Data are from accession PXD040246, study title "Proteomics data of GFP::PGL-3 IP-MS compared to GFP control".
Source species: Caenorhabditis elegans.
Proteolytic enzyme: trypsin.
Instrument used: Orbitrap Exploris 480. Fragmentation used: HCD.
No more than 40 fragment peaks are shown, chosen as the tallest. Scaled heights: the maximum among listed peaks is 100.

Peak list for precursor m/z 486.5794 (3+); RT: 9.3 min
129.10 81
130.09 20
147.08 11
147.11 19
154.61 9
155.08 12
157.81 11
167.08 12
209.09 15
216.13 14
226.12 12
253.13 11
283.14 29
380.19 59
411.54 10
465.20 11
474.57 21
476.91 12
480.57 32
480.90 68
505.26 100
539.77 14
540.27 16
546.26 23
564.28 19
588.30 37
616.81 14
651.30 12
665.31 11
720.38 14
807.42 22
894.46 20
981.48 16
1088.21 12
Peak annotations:
m/z 129.10: y1-H2O
m/z 130.09: y1-NH3
m/z 147.11: y1
m/z 155.08: int(GP)
m/z 209.09: b2-NH3
m/z 216.13: y2-H2O
m/z 226.12: b2
m/z 253.13: y5++
m/z 283.14: b3
m/z 380.19: b4
m/z 480.57: precursor-H2O+++
m/z 480.90: precursor-NH3+++
m/z 505.26: y5
m/z 539.77: y11++
m/z 540.27: y11++ isotope
m/z 546.26: b6-H2O
m/z 564.28: b6
m/z 588.30: y12++
m/z 616.81: y13++
m/z 651.30: b7
m/z 665.31: y14++
m/z 720.38: y7
m/z 807.42: y8
m/z 894.46: y9
m/z 981.48: y10
Call: KN[Ammonia-loss]GPPSSSSKPSSSK
How sure: medium, 75%
Lower-ranked matches: none close
Neutral mass: 1456.716 Da